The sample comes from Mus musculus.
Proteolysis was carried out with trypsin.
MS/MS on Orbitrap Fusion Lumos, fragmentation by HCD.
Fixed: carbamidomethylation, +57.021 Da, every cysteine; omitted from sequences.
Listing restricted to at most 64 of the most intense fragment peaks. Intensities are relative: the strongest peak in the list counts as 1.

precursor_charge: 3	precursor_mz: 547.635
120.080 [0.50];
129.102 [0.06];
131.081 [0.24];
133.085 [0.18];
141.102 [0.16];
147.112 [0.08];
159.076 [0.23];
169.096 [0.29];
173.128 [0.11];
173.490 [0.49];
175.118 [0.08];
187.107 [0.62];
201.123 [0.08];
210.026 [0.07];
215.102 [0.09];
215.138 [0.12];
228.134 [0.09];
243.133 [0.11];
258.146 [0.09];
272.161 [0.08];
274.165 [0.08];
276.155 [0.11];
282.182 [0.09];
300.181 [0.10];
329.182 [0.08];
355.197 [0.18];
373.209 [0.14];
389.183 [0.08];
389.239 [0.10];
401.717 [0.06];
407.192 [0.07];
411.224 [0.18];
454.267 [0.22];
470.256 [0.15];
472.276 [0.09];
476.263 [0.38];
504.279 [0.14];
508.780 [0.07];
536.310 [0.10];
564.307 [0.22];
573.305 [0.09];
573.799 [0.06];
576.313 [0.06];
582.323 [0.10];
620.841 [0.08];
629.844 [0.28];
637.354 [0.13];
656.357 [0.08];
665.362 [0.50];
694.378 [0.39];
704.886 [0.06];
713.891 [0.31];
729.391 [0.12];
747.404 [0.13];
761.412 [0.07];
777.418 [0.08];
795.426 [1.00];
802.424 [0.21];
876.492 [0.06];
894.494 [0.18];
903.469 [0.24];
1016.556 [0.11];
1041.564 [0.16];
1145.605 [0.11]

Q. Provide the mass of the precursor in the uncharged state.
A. The expression (m/z − 1.00728) × 3 evaluates to 1639.883 Da.

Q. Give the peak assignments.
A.
120.080 → F immonium
129.102 → y1-H2O+
131.081 → a2+
147.112 → y1+
159.076 → b2+
173.128 → internal-TV-CO
201.123 → internal-TV
215.138 → internal-LT
228.134 → internal-VQ
243.133 → internal-IE
258.146 → y2-H2O+
272.161 → b3+
276.155 → y2+
329.182 → internal-TVQ
355.197 → b4-H2O+
373.209 → b4+
389.239 → y3+
407.192 → internal-TGTF
454.267 → b5-H2O+
472.276 → b5+
536.310 → y4+
576.313 → y10-H2O++
582.323 → b6-H2O+
637.354 → y5+
694.378 → y6+
729.391 → b7-H2O+
747.404 → b7+
795.426 → y7+
876.492 → y8-H2O+
894.494 → y8+
1041.564 → y9+

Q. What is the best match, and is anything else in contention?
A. SALTVQFVTGTFIEK (confidence 0.99)